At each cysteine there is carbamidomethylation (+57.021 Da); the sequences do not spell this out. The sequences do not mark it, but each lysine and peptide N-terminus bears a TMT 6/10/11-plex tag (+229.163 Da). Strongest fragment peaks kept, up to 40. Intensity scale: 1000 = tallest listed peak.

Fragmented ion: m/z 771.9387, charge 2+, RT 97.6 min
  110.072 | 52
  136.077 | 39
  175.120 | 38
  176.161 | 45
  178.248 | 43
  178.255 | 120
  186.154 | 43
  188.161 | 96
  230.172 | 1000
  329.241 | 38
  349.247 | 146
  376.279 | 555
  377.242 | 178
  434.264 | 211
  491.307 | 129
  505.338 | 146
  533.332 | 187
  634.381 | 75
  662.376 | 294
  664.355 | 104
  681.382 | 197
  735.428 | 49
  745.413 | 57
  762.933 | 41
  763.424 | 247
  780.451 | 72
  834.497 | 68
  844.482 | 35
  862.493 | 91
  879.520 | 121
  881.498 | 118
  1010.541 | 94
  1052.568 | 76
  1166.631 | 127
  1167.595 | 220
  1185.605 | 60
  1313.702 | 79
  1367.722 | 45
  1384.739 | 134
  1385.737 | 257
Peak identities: 230.172 (tag ion), 349.247 (a1+), 376.279 (y1+), 377.242 (b1+), 434.264 (b2+), 491.307 (y2+), 505.338 (a3+), 533.332 (b3+), 634.381 (a4+), 662.376 (b4+), 664.355 (y3-NH3+), 681.382 (y3+), 735.428 (a5+), 745.413 (b5-H2O+), 762.933 (p-H2O++), 763.424 (b5+), 780.451 (y4+), 834.497 (a6+), 844.482 (b6-H2O+), 862.493 (b6+), 881.498 (y5+), 1010.541 (y6+), 1052.568 (b7+), 1166.631 (y8+), 1167.595 (b8+)
Match: FGVETVW(kyn)DK [very likely, 90%]
Molecular formula: C66[13C]8H113N13[15N]2O20; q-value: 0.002; Protein: 3-isopropylmalate dehydratase large subunit (leuC, Q24XT4); Position in protein: 49-57; Organism: Desulfitobacterium hafniense

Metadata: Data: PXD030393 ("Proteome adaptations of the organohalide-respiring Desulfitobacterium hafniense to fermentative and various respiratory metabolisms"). Sample: Desulfitobacterium hafniense DCB-2. Experimental condition: strain: DCB-2; material: cells; extract: OFF-Gel peptide fraction; fraction: 02. Proteolysis: trypsin. For these measurements the instrument was Orbitrap Fusion Lumos and fragmentation was done by HCD.